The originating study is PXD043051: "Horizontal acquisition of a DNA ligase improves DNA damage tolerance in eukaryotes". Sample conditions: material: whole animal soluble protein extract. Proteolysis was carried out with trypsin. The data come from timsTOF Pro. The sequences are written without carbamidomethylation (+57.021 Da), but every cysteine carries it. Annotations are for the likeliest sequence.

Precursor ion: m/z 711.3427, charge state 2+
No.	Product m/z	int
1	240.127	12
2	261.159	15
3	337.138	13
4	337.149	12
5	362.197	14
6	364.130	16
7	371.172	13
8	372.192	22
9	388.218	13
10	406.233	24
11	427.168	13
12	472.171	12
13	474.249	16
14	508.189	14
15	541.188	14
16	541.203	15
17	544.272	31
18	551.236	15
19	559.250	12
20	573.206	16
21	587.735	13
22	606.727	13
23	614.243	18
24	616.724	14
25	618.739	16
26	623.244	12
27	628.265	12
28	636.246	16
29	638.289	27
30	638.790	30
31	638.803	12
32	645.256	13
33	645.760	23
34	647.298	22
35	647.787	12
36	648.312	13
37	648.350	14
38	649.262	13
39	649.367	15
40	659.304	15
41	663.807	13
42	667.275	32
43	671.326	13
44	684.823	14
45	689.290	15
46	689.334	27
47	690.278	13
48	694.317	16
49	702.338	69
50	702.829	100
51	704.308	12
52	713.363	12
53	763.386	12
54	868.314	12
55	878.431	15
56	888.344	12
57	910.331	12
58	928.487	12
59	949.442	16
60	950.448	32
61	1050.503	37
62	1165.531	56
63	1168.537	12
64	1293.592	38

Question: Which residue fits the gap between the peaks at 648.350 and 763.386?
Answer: They sit 115.036 apart, and that matches aspartate (D) (residue mass 115.027).

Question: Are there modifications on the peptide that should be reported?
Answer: None to report.

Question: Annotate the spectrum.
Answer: 648.350 y6 | 763.386 y7 +D | 878.431 y8 +D | 949.442 y9 +A | 1050.503 y10 +T | 1165.531 y11 +D | 1293.592 y12 +Q | 647.298 y12++ | 372.192 b3 +KQD | 544.272 b5 +TA | 659.304 b6 +D | 638.289 b12++ | 638.790 y12-NH3++ | 702.338 parent-H2O++ | 702.829 parent-NH3++

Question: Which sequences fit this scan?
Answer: KQDTADDDLTATK
Estimated probability: 0.99

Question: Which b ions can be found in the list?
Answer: b3, b5, b6 and b12.

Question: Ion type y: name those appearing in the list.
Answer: y6, y7, y8, y9, y10, y11 and y12.